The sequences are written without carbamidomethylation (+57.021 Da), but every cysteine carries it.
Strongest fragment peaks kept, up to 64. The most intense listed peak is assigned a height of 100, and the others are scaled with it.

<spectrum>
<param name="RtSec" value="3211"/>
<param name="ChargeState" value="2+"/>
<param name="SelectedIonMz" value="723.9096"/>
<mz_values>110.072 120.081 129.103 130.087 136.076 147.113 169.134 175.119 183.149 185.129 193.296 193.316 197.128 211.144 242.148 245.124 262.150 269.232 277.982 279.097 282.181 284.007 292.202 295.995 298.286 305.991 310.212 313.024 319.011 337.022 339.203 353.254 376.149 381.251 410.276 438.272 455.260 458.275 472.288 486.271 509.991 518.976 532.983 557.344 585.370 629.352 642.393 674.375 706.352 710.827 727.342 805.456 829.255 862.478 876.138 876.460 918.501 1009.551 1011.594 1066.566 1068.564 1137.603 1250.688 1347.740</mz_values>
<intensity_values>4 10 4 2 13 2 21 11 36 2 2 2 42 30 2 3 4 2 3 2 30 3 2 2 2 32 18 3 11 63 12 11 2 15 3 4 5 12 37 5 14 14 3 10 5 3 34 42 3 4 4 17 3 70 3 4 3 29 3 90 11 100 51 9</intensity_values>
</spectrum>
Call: VPLAGFGYGLPISR (prob. 0.99)
Modifications: none; Molecular formula: C69H107N17O17; Calculated mass: 1445.8031 Da; Error: +1.1 ppm; Matched intensity: 76%; From protein: [Pyruvate dehydrogenase (acetyl-transferring)] kinase isozyme 1, mitochondrial (PDK1, Q15118); Organism: Homo sapiens; Measured neutral mass: 1445.805 Da
Ions assigned: 120.081 = immonium F, 136.076 = immonium Y, 169.134 = a2+, 175.119 = y1+, 183.149 = PL-CO internal, 185.129 = LA internal, 197.128 = b2+, 211.144 = PL internal, 242.148 = LAG internal, 245.124 = y2-NH3+, 262.150 = y2+, 282.181 = PLA internal, 292.202 = b3-H2O+, 310.212 = b3+, 339.203 = PLAG internal, 353.254 = a4+, 381.251 = b4+, 410.276 = a5+, 438.272 = b5+, 455.260 = y4-NH3+, 472.288 = y4+, 486.271 = PLAGF internal, 585.370 = y5+, 642.393 = y6+, 674.375 = y13++, 805.456 = y7+, 862.478 = y8+, 1009.551 = y9+, 1066.566 = y10+, 1137.603 = y11+, 1250.688 = y12+, 1347.740 = y13+

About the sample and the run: The biological material was derived from Homo sapiens. Fragmented using HCD.